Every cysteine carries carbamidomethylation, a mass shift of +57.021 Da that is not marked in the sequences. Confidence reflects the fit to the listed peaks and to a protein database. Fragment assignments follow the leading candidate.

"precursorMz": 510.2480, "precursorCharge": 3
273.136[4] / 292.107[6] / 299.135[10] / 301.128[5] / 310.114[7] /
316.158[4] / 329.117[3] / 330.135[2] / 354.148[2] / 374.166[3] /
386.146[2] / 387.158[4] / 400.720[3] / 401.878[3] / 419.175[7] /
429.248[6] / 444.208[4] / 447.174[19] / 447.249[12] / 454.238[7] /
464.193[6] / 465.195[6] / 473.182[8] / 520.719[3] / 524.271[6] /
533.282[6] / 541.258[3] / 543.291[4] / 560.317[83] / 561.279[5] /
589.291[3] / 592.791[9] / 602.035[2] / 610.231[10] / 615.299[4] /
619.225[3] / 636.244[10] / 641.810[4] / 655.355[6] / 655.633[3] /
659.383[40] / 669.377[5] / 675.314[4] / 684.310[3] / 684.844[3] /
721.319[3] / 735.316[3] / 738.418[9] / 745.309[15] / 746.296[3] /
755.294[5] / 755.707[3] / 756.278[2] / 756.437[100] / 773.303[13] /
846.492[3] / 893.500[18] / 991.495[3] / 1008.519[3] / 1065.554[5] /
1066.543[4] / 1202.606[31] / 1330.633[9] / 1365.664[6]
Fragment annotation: y7 = 756.437 | y5 = 560.317 | y6 = 659.383 | y11 = 1202.606 | int HGDH = 447.174 | y8 = 893.500 | a6 = 745.309 | b6 = 773.303 | y8^2 = 447.249 | a2 = 299.135 | b5 = 636.244 | y7-H2O = 738.418 | y11-H2O^2 = 592.791 | int YHGD = 473.182 | int HGD = 310.114 | y10^2 = 533.282 | y12 = 1365.664 | b3 = 464.193 | y10-H2O^2 = 524.271 | int YH = 301.128 | y10 = 1065.554 | b6-H2O = 755.294 | y5-NH3 = 543.291 | int YH-CO = 273.136 | b6^2 = 387.158 | y9 = 1008.519 | y9-NH3 = 991.495
Peptide call: YYHGDHPVANSLR [high, 99%]
Precursor error: +0.2 ppm; Matched intensity: 75%; Bond coverage: 8 of 12; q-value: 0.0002; Cleavage: one end was not made by the enzyme; Residues the ladder does not order: A9-R13

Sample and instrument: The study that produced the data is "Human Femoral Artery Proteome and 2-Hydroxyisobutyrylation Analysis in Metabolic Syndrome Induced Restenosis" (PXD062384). Sample from Homo sapiens. Digestion was done with trypsin. The instrument in this experiment was timsTOF Pro. Fragment peaks have been charge-reduced to 1+ wherever their charge could be determined.